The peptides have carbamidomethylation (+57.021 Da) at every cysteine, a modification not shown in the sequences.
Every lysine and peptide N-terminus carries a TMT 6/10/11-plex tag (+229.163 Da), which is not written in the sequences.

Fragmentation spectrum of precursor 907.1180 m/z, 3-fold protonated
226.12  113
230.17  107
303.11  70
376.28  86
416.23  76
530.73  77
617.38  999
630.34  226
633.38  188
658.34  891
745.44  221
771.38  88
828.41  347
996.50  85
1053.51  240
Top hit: GEAGNP[+15.9949]GPAGPAGPAGNNGADGAP[+15.9949]GAK
Match probability: 40%
Peak annotations:
| m/z | ion |
|---|---|
| 226.12 | internal GPA |
| 230.17 | tag ion |
| 376.28 | y1 |
| 416.23 | b2 |
| 617.38 | y4 |
| 630.34 | a5 |
| 658.34 | b5 |
| 745.44 | y6 |
| 771.38 | b6 |
| 828.41 | b7 |
| 996.50 | b9 |
| 1053.51 | b10 |

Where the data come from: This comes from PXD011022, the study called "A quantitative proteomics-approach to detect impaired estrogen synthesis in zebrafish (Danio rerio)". Organism(s): Danio rerio. For digestion, trypsin was used. Acquisition instrument: Q Exactive.